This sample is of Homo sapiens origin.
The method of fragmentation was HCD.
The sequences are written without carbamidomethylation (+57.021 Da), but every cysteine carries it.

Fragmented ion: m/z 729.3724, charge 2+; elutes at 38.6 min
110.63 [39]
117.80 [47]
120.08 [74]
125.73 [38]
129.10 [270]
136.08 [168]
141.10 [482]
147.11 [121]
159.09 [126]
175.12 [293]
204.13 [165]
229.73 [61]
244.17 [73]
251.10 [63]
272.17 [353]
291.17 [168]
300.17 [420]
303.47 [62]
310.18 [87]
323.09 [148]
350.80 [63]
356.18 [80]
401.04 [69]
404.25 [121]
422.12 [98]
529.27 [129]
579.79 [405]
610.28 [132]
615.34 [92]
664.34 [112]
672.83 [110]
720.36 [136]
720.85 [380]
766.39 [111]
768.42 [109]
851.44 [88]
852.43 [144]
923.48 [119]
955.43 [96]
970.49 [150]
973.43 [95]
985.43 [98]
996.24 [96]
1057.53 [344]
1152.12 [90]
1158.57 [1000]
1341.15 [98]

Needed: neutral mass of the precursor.
1456.730 Da = 2 × (m/z − 1.00728).

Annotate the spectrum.
129.10 (y(1)-H2O), 147.11 (y(1)), 159.09 (imm. W), 204.13 (y(2)), 272.17 (a(2)), 291.17 (y(3)), 300.17 (b(2)), 404.25 (y(4)), 529.27 (y(10)++), 579.79 (y(11)++), 672.83 (y(12)++), 720.36 (prec-H2O++), 955.43 (b(8)), 970.49 (y(9)), 1057.53 (y(10)), 1158.57 (y(11))

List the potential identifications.
1. IWTSSDHQVLSGK: confident, 99%

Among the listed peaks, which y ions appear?
y1, y2, y3, y4, y9, y10, y11 and y12.

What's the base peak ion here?
m/z 1158.57 is identified as y(11), representing the last 11 residues (TSSDHQVLSGK), charge 1+.

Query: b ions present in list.
b2 and b8.

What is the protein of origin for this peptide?
Programmed cell death 1 ligand 1 (CD274, Q9NZQ7), residues 166 to 178.